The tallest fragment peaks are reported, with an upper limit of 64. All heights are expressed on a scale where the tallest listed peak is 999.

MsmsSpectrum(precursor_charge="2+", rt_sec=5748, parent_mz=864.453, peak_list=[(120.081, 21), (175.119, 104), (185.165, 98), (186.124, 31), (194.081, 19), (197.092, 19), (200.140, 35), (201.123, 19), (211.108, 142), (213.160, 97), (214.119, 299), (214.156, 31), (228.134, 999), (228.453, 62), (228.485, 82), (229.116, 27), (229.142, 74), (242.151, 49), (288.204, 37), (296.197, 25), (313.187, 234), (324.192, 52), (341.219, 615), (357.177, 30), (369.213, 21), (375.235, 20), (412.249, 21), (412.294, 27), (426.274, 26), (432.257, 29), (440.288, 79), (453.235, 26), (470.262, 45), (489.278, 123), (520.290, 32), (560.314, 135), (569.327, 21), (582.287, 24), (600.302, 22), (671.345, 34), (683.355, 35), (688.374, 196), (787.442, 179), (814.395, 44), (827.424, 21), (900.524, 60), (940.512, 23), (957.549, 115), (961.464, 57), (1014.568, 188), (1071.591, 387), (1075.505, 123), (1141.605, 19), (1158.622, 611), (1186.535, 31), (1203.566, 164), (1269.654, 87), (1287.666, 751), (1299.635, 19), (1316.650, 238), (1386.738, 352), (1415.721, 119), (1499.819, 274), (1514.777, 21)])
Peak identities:
y1: 175.119
y2: 288.204
y4: 520.290
y5: 683.355
y6: 814.395
y7: 961.464
y8: 1075.505
y9: 1203.566
y10: 1316.650
y11: 1415.721
y12: 1514.777
b2: 214.119
b3: 313.187
y9-NH3: 1186.535
b2-NH3: 197.092
a2: 186.124
int VLQ: 341.219
int NVVL: 426.274
int VVLQ: 440.288
immonium F: 120.081
Rank 1: VNVVLQNFMYTMLR, probability 0.99
Modifications: none
Molecular formula: C78H126N20O20S2
Calculated monoisotopic mass: 1726.8899 Da
Explained intensity: 29%
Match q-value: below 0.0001
Protein match: Protein SDA1 homolog (SDAD1, Q9NVU7)
Position in protein: 157-170
Residues whose order the peaks leave open: V1-N2, T11-M12

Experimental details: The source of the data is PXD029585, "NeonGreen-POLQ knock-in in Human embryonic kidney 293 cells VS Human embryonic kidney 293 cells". Material from Homo sapiens was analysed. Conditions of this sample: strain: HEK-293T; material: nuclear extract; extract: mNeonGreen-Trap immunoprecipitation. The proteins were cleaved with trypsin. Tandem mass spectra were obtained on Orbitrap Exploris 480 by means of HCD fragmentation.